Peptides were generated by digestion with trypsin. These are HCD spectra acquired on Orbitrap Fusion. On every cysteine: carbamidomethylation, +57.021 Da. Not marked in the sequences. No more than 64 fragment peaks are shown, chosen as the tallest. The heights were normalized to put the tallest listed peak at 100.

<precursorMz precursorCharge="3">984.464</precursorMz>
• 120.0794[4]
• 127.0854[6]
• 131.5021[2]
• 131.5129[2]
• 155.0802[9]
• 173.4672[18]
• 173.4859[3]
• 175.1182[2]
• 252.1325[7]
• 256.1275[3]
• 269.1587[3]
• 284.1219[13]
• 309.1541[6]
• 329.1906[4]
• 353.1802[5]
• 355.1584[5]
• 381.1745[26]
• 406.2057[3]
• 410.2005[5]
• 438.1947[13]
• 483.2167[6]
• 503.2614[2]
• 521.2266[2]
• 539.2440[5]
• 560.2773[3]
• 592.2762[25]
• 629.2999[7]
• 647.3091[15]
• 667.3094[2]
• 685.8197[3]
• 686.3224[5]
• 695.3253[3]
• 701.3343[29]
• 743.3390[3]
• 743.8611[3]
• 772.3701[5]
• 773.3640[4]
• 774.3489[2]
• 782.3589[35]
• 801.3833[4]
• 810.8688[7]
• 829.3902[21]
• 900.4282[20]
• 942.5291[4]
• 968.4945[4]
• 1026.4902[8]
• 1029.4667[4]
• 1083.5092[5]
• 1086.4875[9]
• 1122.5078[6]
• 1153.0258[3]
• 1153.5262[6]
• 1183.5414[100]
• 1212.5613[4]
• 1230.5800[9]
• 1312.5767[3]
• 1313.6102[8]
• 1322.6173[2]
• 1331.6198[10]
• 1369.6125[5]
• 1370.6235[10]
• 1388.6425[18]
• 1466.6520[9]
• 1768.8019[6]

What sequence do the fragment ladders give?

A precursor at m/z 984.464 with charge 3+ means a neutral mass of 2950.370 Da.

y series, reading in from the C-terminus, initial value water plus a proton (19.018):
y1 175.1182: +156.1004 = R
y3 329.1906: +154.0724 = possibly G + P
y ion 701.3343: +372.1437 = a mass that would fit W + W
y ion 772.3701: +71.0358 = A
y ion 829.3902: +57.0201 = G
y ion 900.4282: +71.0380 = A
y ion 1029.4667: +129.0385 = E
y ion 1086.4875: +57.0208 = G
y ion 1183.5414: +97.0539 = P
y ion 1312.5767: +129.0353 = E
y ion 1369.6125: +57.0358 = G
y ion 1466.6520: +97.0395 = P
Mass difference, last y ion to MH+: 1484.73 = a gap (residues unknown)

The b ions, taken from the N-terminus, build up from a proton (1.007):
b2 155.0802: +154.0729 = possibly G + P
b3 252.1325: +97.0523 = P
b4 309.1541: +57.0216 = G
b5 406.2057: +97.0516 = P
b6 503.2614: +97.0557 = P
b7 560.2773: +57.0159 = G
b8 647.3091: +87.0318 = S
b10 801.3833: +154.0742 = possibly G + P
b12 1026.4902: +225.1069 = possibly P + Q
b13 1083.5092: +57.0190 = G
b14 1230.5800: +147.0708 = F
b15 1331.6198: +101.0398 = T
b16 1388.6425: +57.0227 = G
b ion 1768.8019: +380.1594 = a gap (residues unknown)

From b 1388.6425, y 1466.6520 and the neutral mass: 97.09 = P

These steps get as far as <gap 154.0729>PGPPGS<gap 154.0742><gap 225.1069>GFTGPPGEPGEAGA<gap 372.1437><gap 154.0724>R, leaving the gaps open.

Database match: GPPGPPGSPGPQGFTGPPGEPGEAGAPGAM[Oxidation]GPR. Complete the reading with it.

154.0729: GP, 154.074 by calculation
154.0742: PG, 154.074 by calculation
225.1069: PQ, 225.111 by calculation
372.1437: PGAM[Oxidation], 372.147 by calculation
154.0724: GP, 154.074 by calculation
Whole peptide: calculated 2950.367 Da, measured 2950.370.

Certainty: confident, 98%
Peak identities:
m/z 175.12: y1
m/z 329.19: y3
m/z 701.33: y7
m/z 772.37: y8
m/z 829.39: y9
m/z 900.43: y10
m/z 1029.47: y11
m/z 1086.49: y12
m/z 1183.54: y13
m/z 592.28: y13²⁺
m/z 1312.58: y14
m/z 1369.61: y15
m/z 1466.65: y16
m/z 782.36: y17²⁺
m/z 810.87: y18²⁺
m/z 1153.03: y25²⁺
m/z 155.08: b2
m/z 252.13: b3
m/z 309.15: b4
m/z 406.21: b5
m/z 503.26: b6
m/z 560.28: b7
m/z 647.31: b8
m/z 801.38: b10
m/z 1026.49: b12
m/z 1083.51: b13
m/z 1230.58: b14
m/z 1331.62: b15
m/z 1388.64: b16
m/z 1768.80: b20
m/z 629.30: b8-H2O
m/z 1212.56: b14-H2O
m/z 1313.61: b15-H2O
m/z 1370.62: b16-H2O
m/z 127.09: a2
m/z 256.13: TGP internal
m/z 284.12: PGE internal
m/z 353.18: TGPP internal
m/z 355.16: PGEA internal
m/z 381.17: PPGE internal
m/z 438.19: PGEPG internal
m/z 483.22: PGEAGA internal
m/z 120.08: immonium F
m/z 1153.53: y25²⁺ isotope